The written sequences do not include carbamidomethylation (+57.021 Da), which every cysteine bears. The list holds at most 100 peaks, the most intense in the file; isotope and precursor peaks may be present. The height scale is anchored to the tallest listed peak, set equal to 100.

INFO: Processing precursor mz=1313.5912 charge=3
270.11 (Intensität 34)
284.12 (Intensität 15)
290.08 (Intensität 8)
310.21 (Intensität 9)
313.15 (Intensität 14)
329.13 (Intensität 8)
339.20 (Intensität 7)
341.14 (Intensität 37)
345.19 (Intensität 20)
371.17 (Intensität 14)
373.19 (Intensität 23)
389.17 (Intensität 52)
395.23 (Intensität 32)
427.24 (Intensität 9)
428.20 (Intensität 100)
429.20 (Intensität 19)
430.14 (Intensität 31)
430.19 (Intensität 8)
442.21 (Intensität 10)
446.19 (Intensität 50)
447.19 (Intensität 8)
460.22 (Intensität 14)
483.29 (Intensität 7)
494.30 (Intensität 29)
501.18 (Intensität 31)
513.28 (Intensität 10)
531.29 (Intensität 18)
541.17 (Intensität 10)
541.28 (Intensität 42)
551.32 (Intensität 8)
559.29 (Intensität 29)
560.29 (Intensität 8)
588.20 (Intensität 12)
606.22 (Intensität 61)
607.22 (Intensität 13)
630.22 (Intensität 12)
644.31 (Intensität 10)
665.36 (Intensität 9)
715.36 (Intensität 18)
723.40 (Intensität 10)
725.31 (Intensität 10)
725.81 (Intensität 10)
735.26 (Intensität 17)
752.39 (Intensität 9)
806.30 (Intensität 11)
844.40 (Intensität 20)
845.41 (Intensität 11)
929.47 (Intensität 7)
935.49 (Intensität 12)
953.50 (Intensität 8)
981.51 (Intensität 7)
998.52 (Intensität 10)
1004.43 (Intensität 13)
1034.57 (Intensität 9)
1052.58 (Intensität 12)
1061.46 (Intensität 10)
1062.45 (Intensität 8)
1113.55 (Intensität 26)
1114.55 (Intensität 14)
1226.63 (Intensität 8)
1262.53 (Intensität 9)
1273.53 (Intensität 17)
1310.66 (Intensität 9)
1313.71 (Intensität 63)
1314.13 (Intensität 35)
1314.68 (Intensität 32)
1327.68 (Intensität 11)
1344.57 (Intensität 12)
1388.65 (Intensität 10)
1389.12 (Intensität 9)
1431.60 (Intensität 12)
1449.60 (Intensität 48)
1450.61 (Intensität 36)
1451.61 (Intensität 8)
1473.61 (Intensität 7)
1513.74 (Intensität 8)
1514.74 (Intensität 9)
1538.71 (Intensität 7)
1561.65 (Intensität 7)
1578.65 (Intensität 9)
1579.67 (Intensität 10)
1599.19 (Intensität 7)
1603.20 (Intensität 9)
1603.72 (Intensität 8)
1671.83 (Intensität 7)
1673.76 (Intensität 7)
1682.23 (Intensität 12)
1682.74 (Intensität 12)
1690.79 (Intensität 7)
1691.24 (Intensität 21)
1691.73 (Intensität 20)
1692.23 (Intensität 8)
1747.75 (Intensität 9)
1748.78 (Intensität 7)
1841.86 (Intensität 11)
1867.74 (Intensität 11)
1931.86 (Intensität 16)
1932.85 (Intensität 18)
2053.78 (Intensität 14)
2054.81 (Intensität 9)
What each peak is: y6+ at 606.22, y4+ at 389.17, y5+ at 446.19, y14+ at 1449.60, b6-H2O+ at 541.28, internal GPDA at 341.14, y14+ isotope at 1450.61, internal GPD at 270.11, internal PSPI at 395.23, internal CGPD at 430.14, internal PSPIV at 494.30, b6+ at 559.29, b4+ at 373.19, a4+ at 345.19, a6+ at 531.29, y7+ at 735.26, internal PDA at 284.12, y19+ at 2053.78, b5+ at 460.22, y6+ isotope at 607.22, b10-H2O+ at 935.49, y32-NH3++ at 1682.23, y32-NH3++ isotope at 1682.74, y6-H2O+ at 588.20, b11+ at 1052.58, y14-H2O+ at 1431.60, y17+ at 1867.74, y8+ at 806.30, internal PKETST at 644.31, y14++ at 725.31, y15+ isotope at 1579.67, b5-H2O+ at 442.21, y14++ isotope at 725.81, y15+ at 1578.65, b11-H2O+ at 1034.57, b14+ at 1310.66, y19+ isotope at 2054.81, internal PIV at 310.21, y14+ 2nd isotope at 1451.61, y5+ isotope at 447.19, b6+ isotope at 560.29, b10+ at 953.50, internal PSPIVG at 551.32, y15-NH3+ at 1561.65, b17+ at 1671.83
Sequences that fit:
* AMGISVPSPIVGNSFVDLTGECEEPKETSTAECGPDAS - very high
Monoisotopic mass: 3937.7544 Da | Mass error: -0.7 ppm | Backbone bonds with an ion: 16 of 37

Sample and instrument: Sample from Mus musculus. Experimental condition: strain: E14TG2a embryonic stem cells; material: nuclear extract; genotype: 3xHA-E2F6 expressing; treatment: anti-HA immunoprecipitation. The measurements were made on Q Exactive Plus.